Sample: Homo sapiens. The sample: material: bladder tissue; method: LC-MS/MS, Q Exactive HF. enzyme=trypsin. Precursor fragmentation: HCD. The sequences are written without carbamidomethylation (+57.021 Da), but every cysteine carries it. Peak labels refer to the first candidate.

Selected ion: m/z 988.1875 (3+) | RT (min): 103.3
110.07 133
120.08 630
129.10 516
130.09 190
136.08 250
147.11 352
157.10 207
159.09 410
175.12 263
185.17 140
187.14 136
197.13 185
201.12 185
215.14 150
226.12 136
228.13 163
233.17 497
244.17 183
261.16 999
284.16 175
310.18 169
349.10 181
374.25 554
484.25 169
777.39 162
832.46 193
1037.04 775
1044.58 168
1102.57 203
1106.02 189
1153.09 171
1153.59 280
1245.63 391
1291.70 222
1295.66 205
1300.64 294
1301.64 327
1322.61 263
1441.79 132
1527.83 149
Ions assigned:
ion	m/z
y1	175.12
y8	832.46
y19++	1037.04
y20++	1102.57
y21++	1153.09
y23++	1245.63
b2	261.16
b3	374.25
a2	233.17
internal VG-CO	129.10
internal VG	157.10
internal TL-CO	187.14
internal TL-H2O	197.13
internal LS	201.12
internal TL	215.14
F immonium	120.08
y21++ 13C	1153.59
Interpretation: FLLVGQTMPTLLDEDLTKDGIEALSSR
Posterior probability: 90%
Elemental formula: C130H216N32O44S
Calculated mass: 2961.5369 Da
Error: +1.3 ppm
Bonds covered: 8 of 26
Species: Homo sapiens
Precursor neutral mass: 2961.541 Da